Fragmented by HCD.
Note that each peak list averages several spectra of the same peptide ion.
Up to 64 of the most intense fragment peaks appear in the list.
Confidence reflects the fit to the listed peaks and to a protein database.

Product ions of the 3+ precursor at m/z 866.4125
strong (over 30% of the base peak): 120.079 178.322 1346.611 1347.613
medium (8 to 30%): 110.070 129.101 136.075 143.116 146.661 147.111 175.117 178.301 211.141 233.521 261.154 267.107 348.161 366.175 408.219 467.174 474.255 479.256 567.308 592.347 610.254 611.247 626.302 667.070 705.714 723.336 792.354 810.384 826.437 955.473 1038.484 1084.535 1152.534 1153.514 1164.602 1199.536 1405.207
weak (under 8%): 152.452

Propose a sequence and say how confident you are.
HEVPM[Oxidation]LSLDNVFDEESFLAFNK
Confidence in the match: 99%

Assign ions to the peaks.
[(147.111, "y1"), (261.154, "y2"), (408.219, "y3"), (479.256, "y4"), (592.347, "y5"), (826.437, "y7"), (955.473, "y8"), (1084.535, "y9"), (1199.536, "y10"), (1346.611, "y11"), (267.107, "b2"), (366.175, "b3"), (610.254, "b5"), (723.336, "b6"), (810.384, "b7"), (1038.484, "b9"), (1152.534, "b10"), (626.302, "b11(2+)"), (129.101, "y1-18"), (348.161, "b3-18"), (792.354, "b7-18"), (110.070, "immonium H"), (120.079, "immonium F"), (611.247, "b5 iso1"), (1347.613, "y11 iso1")]

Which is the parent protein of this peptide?
DNA ligase (ligA, P15042), residues 75 to 96.

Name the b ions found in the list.
b2, b3, b5, b6, b7, b9, b10 and b11.

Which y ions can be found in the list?
y1, y2, y3, y4, y5, y7, y8, y9, y10 and y11.

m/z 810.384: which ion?
m/z 810.384 is labelled b7, which refers to the first 7 residues (HEVPMLS), charge 1+.